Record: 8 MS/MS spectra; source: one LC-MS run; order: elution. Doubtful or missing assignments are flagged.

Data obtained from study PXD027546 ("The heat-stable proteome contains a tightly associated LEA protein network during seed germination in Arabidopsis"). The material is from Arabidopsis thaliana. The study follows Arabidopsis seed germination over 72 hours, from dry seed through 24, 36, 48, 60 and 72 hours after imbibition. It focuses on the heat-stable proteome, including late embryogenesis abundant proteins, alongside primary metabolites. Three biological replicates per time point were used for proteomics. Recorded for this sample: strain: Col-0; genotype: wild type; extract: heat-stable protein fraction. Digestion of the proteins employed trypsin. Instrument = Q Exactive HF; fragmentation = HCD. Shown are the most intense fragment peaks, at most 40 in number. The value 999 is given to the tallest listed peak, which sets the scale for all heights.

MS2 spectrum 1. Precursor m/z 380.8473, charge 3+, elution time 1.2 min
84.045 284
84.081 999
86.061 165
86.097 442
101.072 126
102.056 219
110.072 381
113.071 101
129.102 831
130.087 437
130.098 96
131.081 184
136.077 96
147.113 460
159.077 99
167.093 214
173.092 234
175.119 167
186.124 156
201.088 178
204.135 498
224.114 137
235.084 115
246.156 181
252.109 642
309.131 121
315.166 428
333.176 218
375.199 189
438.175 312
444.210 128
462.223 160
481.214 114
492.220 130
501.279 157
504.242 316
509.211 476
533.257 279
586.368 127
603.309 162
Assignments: imm. E-H2O at 84.045 | imm. K-NH3 at 84.081 | imm. E at 102.056 | imm. H at 110.072 | y(1)-H2O at 129.102 | y(1)-NH3 at 130.087 | y(1) at 147.113 | y(3)²⁺ at 167.093 | EA-CO internal at 173.092 | y(2)-H2O at 186.124 | EA internal at 201.088 | y(2) at 204.135 | a(2) at 224.114 | b(2) at 252.109 | b(3) at 309.131 | y(3)-H2O at 315.166 | y(3) at 333.176 | b(4) at 438.175 | y(4)-H2O at 444.210 | y(4) at 462.223 | a(5) at 481.214 | b(5) at 509.211 | y(5) at 533.257
Top candidate: [+57.0215]-GHGEAVAEEGK (weak) / GH[+57.0215]GEAVAEEGK (very weak)
The peaks do not settle the modification site.

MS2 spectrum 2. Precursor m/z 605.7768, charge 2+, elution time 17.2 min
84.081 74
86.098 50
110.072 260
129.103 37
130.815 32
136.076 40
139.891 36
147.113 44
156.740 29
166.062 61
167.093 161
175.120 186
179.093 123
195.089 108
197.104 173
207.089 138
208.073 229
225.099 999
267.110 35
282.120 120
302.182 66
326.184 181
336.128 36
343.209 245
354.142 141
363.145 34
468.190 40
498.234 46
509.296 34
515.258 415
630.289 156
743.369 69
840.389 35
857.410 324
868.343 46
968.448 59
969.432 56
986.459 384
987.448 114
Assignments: imm. L/I at 86.098 | imm. H at 110.072 | y(1) at 175.120 | a(2) at 197.104 | b(2)-H2O at 207.089 | b(2) at 225.099 | HE internal at 267.110 | y(3)-NH3 at 326.184 | b(3)-H2O at 336.128 | y(3) at 343.209 | b(3) at 354.142 | b(4) at 468.190 | y(4)-NH3 at 498.234 | y(4) at 515.258 | y(5) at 630.289 | y(6) at 743.369 | y(7)-NH3 at 840.389 | y(7) at 857.410 | b(7) at 868.343 | y(8)-H2O at 968.448 | y(8)-NH3 at 969.432 | y(8) at 986.459
Top candidate: SHENIDD[+57.0215]PAR (moderate)

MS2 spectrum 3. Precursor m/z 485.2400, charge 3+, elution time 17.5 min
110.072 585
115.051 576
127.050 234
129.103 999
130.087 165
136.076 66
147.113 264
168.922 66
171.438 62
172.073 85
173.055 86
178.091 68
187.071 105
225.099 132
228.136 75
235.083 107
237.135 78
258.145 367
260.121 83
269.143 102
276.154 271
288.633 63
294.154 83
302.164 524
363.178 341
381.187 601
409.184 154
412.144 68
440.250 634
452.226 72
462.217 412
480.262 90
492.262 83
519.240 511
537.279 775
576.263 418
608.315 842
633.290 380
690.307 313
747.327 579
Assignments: imm. H at 110.072 | GG internal at 115.051 | a(1) at 129.103 | y(1)-NH3 at 130.087 | y(1) at 147.113 | GGG internal at 172.073 | GE internal at 187.071 | SH internal at 225.099 | VGA internal at 228.136 | HV internal at 237.135 | y(2)-H2O at 258.145 | y(5)²⁺ at 260.121 | b(5)²⁺ at 269.143 | y(2) at 276.154 | y(6)²⁺ at 288.633 | HVG internal at 294.154 | b(3)-H2O at 363.178 | b(3) at 381.187 | y(4) at 462.217 | b(4) at 480.262 | y(5) at 519.240 | b(5) at 537.279 | y(6) at 576.263 | b(6) at 608.315 | y(7) at 633.290 | y(8) at 690.307 | y(9) at 747.327
Top candidate: [+57.0215]-VSHVGAVGGGGGGEEK (moderate) / VSH[+57.0215]VGAVGGGGGGEEK (very weak)
The peaks do not settle the modification site.

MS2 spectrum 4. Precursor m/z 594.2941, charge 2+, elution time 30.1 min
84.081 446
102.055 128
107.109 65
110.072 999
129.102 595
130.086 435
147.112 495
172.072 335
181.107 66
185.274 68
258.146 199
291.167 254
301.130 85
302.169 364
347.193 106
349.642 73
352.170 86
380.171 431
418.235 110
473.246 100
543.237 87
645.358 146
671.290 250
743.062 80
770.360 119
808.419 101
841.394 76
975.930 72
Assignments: imm. K-NH3 at 84.081 | imm. E at 102.055 | imm. H at 110.072 | y(1)-H2O at 129.102 | y(1)-NH3 at 130.086 | y(1) at 147.112 | b(2) at 172.072 | y(2)-H2O at 258.146 | HY internal at 301.130 | y(3) at 347.193 | b(4) at 380.171 | y(4) at 418.235 | y(9)²⁺ at 473.246 | b(5) at 543.237 | y(7) at 645.358 | b(7) at 671.290 | b(8) at 770.360 | y(8) at 808.419 | b(9) at 841.394
Top candidate: [+43.0058]-GAAHYAGVAAEK (moderate)

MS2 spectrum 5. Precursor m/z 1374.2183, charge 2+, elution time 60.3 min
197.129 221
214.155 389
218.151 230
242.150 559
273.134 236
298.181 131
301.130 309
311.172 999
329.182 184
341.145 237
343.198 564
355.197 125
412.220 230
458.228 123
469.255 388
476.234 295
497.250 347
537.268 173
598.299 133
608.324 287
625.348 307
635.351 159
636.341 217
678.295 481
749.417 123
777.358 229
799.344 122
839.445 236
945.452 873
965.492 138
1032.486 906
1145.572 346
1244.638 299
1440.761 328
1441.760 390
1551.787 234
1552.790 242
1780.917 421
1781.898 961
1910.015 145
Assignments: PV internal at 197.129 | a(2) at 214.155 | y(2) at 218.151 | b(2) at 242.150 | NW-CO internal at 273.134 | NW internal at 301.130 | PVN internal at 311.172 | y(3)-H2O at 329.182 | PDQ internal at 341.145 | b(3) at 343.198 | SPAV internal at 355.197 | TPVN internal at 412.220 | y(4)-H2O at 458.228 | y(4) at 476.234 | PVNW internal at 497.250 | PDQPV internal at 537.268 | PVNWK internal at 625.348 | b(6)-H2O at 635.351 | b(6)-NH3 at 636.341 | y(6) at 678.295 | y(7) at 777.358 | b(7) at 839.445 | y(9) at 945.452 | y(10) at 1032.486 | y(11) at 1145.572 | y(12) at 1244.638 | y(14) at 1440.761 | y(14) isotope at 1441.760 | y(15)-NH3 at 1551.787 | y(15)-NH3 isotope at 1552.790
Top candidate: [+57.0215]-IATPVNWKPDQPVVISPAVSDEEAK (moderate)

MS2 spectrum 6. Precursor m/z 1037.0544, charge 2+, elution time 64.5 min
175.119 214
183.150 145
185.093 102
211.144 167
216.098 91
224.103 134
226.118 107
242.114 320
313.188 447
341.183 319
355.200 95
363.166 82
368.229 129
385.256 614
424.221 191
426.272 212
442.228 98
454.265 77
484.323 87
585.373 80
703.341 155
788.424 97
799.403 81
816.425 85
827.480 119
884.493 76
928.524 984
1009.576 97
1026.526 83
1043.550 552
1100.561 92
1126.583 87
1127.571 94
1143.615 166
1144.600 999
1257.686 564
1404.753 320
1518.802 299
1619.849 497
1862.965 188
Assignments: y(1) at 175.119 | a(2) at 183.150 | PS internal at 185.093 | b(2) at 211.144 | TN internal at 216.098 | PSG-H2O internal at 224.103 | PSG internal at 242.114 | PSGV internal at 341.183 | b(4) at 355.200 | TNF internal at 363.166 | y(3)-NH3 at 368.229 | y(3) at 385.256 | a(5) at 426.272 | PSGVT internal at 442.228 | b(5) at 454.265 | y(4) at 484.323 | y(5) at 585.373 | b(8)-NH3 at 799.403 | b(8) at 816.425 | y(7) at 827.480 | y(8) at 928.524 | y(9)-NH3 at 1026.526 | y(9) at 1043.550 | y(10)-H2O at 1126.583 | b(11)-H2O at 1127.571 | y(10) at 1144.600 | y(11) at 1257.686 | y(12) at 1404.753 | y(13) at 1518.802 | y(14) at 1619.849 | y(17) at 1862.965
Top candidate: IPSGVTNFITN[+0.9840]TNQTVPLR (very strong)
Residues whose order the peaks leave open: I1-P2, S3-G4, N13-Q14, P17-L18

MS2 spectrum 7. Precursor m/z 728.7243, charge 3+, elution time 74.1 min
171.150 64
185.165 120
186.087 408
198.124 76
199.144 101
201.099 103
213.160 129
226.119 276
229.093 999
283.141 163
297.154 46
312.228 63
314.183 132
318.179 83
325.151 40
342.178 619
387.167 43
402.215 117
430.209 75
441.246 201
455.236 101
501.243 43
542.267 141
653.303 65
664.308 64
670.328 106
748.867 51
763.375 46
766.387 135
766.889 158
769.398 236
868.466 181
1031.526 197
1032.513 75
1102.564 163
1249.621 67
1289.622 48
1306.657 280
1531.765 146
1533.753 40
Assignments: VV-CO internal at 171.150 | LV-CO internal at 185.165 | QG internal at 186.087 | PQ-CO internal at 198.124 | VV internal at 199.144 | a(2) at 201.099 | LV internal at 213.160 | PQ internal at 226.119 | b(2) at 229.093 | PQG internal at 283.141 | LVV internal at 312.228 | a(3) at 314.183 | y(3) at 318.179 | b(3)-NH3 at 325.151 | b(3) at 342.178 | PQGF internal at 430.209 | b(4) at 441.246 | y(4) at 455.236 | PQGFA internal at 501.243 | y(5) at 542.267 | y(6)-NH3 at 653.303 | PQGFAY internal at 664.308 | y(6) at 670.328 | y(14)²⁺ at 766.387 | y(14)²⁺ isotope at 766.889 | y(7) at 769.398 | y(8) at 868.466 | y(9) at 1031.526 | y(10) at 1102.564 | y(11) at 1249.621 | y(12)-NH3 at 1289.622 | y(12) at 1306.657 | y(14) at 1531.765
Top candidate: [+43.0058]-GQLVVIPQGFAYVVQSHGNK (strong)
Residues whose order the peaks leave open: G1-Q2, V5-I6, P7-Q8, G18-K20

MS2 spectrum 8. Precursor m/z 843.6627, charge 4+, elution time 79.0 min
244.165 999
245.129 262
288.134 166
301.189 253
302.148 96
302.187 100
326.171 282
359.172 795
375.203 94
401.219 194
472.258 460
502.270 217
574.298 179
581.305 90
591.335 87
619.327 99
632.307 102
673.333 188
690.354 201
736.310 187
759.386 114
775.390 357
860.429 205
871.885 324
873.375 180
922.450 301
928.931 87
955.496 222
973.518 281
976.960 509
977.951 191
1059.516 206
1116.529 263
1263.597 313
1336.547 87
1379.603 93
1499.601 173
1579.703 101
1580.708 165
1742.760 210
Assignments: y(2) at 244.165 | PF internal at 245.129 | WT internal at 288.134 | IDP internal at 326.171 | PFN internal at 359.172 | FNL internal at 375.203 | b(3) at 401.219 | PFNL internal at 472.258 | b(4) at 502.270 | y(5) at 581.305 | PFNLF internal at 619.327 | y(10)²⁺ at 632.307 | y(6) at 775.390 | b(7) at 860.429 | y(14)²⁺ at 871.885 | y(7) at 922.450 | b(8)-H2O at 955.496 | b(8) at 973.518 | y(16)²⁺ at 976.960 | y(8) at 1059.516 | y(9) at 1116.529 | y(10) at 1263.597 | y(13) at 1579.703 | y(13) isotope at 1580.708 | y(14) at 1742.760
Top candidate: TLWTPFNLFAIDPIYSNDFGHFH[+57.0215]EAHPK (weak) / TLWTPFNLFAIDPIYSNDFGHFHEAH[+57.0215]PK (very weak)
The peaks do not settle the modification site.